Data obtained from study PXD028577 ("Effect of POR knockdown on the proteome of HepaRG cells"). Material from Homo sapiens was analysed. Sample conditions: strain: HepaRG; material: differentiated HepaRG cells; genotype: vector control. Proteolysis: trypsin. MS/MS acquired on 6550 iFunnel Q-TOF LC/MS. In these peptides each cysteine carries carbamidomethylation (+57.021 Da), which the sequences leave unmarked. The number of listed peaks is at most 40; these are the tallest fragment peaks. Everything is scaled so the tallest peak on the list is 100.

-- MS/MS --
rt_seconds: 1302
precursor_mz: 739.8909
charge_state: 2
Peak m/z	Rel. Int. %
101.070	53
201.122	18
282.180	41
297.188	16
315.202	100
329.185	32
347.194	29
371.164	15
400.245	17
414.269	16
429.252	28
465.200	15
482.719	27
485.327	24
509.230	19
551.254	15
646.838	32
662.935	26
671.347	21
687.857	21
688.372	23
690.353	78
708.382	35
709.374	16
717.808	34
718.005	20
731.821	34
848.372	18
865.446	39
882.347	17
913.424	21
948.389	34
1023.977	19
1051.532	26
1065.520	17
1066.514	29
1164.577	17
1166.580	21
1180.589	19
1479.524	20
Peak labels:
m/z 315.20: y3 +PAK
m/z 414.27: y4 +V
m/z 865.45: y8
m/z 1051.53: y9 +W
m/z 646.84: y11++ +LQ
m/z 690.35: y12++ +S
m/z 671.35: b6
m/z 1065.52: b9 +HQE
m/z 1164.58: b10 +V
m/z 201.12: y2-NH3
m/z 282.18: b3-H2O
m/z 101.07: imm Q
Possible sequences:
1. VSLQWGHQEVPAK, 99%
Theoretical neutral mass: 1477.7678 Da
Precursor error: -0.3 ppm
Intensity explained: 42%
Cleavages seen: 7 of 12
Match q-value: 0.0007
Termini: one end was not made by the enzyme
Residues the ladder does not order: L3-Q4, H7-E9, P11-K13